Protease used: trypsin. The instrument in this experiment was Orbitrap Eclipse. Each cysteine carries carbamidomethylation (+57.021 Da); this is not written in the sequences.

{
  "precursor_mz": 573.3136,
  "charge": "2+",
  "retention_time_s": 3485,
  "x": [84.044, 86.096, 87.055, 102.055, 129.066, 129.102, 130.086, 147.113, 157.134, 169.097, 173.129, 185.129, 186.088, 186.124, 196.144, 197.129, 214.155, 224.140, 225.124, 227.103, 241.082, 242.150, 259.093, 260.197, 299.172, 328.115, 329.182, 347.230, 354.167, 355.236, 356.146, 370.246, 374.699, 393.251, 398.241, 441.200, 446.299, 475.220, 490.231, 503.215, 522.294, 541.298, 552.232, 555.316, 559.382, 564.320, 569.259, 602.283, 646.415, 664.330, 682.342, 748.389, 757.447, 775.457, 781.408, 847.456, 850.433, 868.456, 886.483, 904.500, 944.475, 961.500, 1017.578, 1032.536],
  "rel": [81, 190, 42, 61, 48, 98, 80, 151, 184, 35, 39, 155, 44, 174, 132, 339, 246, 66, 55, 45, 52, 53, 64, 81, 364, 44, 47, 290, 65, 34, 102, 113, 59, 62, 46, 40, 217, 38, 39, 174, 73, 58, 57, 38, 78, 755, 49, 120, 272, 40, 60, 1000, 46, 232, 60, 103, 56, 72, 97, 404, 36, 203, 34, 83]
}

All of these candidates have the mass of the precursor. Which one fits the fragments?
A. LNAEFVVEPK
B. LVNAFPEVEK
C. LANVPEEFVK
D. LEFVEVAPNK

C (LANVPEEFVK). The b and y ion matches total 4 for A, 5 for B, 11 for C and 3 for D.

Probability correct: 0.99
Ion assignments: 84.04 -> Imm-E-H2O; 86.10 -> Imm-L/I; 87.06 -> Imm-N; 102.06 -> Imm-E; 129.10 -> y1-H2O+; 130.09 -> y1-NH3+; 147.11 -> y1+; 157.13 -> a2+; 185.13 -> b2+; 299.17 -> b3+; 356.15 -> int. PEE; 370.25 -> a4+; 374.70 -> y6++; 393.25 -> y3+; 398.24 -> b4+; 503.22 -> int. PEEF; 522.29 -> y4+; 602.28 -> int. PEEFV; 748.39 -> y6+; 847.46 -> y7+; 944.48 -> y8-NH3+; 961.50 -> y8+; 1032.54 -> y9+
Likely interfering peptide: QIEESIVSLK (2+, m/z 573.32): 242.15 -> b2+; 260.20 -> y2+; 347.23 -> y3+; 446.30 -> y4+; 559.38 -> y5+; 646.42 -> y6+; 775.46 -> y7+; 904.50 -> y8+; 1017.58 -> y9+